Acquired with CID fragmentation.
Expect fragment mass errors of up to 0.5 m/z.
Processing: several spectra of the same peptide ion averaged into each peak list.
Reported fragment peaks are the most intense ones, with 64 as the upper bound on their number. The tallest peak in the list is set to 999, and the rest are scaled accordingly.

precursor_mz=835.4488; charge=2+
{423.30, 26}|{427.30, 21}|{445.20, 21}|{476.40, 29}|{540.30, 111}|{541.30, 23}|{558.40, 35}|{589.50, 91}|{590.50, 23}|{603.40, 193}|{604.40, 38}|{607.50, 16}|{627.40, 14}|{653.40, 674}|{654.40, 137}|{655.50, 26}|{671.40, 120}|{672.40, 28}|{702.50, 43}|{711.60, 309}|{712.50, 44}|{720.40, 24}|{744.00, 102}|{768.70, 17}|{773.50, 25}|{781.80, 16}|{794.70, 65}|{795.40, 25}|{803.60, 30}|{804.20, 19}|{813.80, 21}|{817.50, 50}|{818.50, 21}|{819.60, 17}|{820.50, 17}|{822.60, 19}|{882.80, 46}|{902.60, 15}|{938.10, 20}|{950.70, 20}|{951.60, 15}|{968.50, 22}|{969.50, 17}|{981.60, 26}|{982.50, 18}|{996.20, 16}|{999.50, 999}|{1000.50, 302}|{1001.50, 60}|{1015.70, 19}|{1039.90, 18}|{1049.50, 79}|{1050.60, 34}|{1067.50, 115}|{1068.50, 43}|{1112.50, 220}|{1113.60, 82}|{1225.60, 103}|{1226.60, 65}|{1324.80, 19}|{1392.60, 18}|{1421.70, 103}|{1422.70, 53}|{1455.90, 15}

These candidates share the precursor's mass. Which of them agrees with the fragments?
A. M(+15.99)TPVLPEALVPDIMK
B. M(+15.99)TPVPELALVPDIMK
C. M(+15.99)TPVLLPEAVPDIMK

Chosen: C (M(+15.99)TPVLLPEAVPDIMK). Matched ions (b and y): 14 for A, 12 for B and 17 for C.

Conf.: almost certain, 99%
What each peak is: b4-H2O (427.30) | b4 (445.20) | b5-H2O (540.30) | b5-H2O iso1 (541.30) | b5 (558.40) | y5 (603.40) | y5 iso1 (604.40) | b6-H2O (653.40) | b6-H2O iso1 (654.40) | b6 (671.40) | b6 iso1 (672.40) | y13 2+ (711.60) | y7 (773.50) | b9 (968.50) | b9 iso1 (969.50) | y9-H2O (981.60) | y9 (999.50) | y9 iso1 (1000.50) | b10-H2O (1049.50) | b10-H2O iso1 (1050.60) | b10 (1067.50) | b10 iso1 (1068.50) | y10 (1112.50) | y10 iso1 (1113.60) | y11 (1225.60) | y11 iso1 (1226.60) | y13 (1421.70) | y13 iso1 (1422.70)